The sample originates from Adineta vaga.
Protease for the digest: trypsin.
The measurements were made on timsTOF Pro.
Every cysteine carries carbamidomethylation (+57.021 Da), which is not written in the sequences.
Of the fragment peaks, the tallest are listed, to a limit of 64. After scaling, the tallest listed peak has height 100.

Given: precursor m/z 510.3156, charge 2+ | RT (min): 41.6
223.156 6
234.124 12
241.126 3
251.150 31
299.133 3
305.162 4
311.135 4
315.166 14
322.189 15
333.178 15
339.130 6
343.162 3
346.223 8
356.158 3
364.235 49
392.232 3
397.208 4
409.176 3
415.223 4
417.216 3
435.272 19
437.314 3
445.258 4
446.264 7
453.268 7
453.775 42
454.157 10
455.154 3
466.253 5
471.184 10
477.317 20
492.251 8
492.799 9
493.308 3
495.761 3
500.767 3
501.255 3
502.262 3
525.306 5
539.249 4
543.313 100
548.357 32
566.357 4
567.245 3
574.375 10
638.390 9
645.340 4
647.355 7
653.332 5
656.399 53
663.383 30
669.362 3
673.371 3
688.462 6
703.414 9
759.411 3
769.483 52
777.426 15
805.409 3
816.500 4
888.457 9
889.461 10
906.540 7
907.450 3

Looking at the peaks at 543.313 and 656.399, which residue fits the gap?
They sit 113.086 apart, and that matches leucine or isoleucine (L/I) (residue mass 113.084).

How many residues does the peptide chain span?
9 residues long.

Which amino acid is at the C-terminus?
Lysine (K)

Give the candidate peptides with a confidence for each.
LHLLPIEGK - firm

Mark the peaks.
333.178: y3
446.264: y4
543.313: y5
656.399: y6
769.483: y7
906.540: y8
453.775: y8^2+
251.150: b2
364.235: b3
477.317: b4
574.375: b5
816.500: b7
315.166: y3-H2O
525.306: y5-H2O
638.390: y6-H2O
445.258: y8-NH3^2+
346.223: b3-H2O
223.156: a2
397.208: PIEG internal
437.314: LLPI internal

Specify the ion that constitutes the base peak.
The signal at m/z 543.313 is annotated y5: the last 5 residues (PIEGK), charge 1+.

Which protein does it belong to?
26S proteasome non-ATPase regulatory subunit 4 (EDS130_LOCUS21575, A0A813V096, Adineta ricciae), residues 74 to 82; it is shared, with other genes numbering 9.

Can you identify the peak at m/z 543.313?
That peak, m/z 543.313, is y5: the last 5 residues (PIEGK), charge 1+.

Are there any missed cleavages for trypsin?
No, none.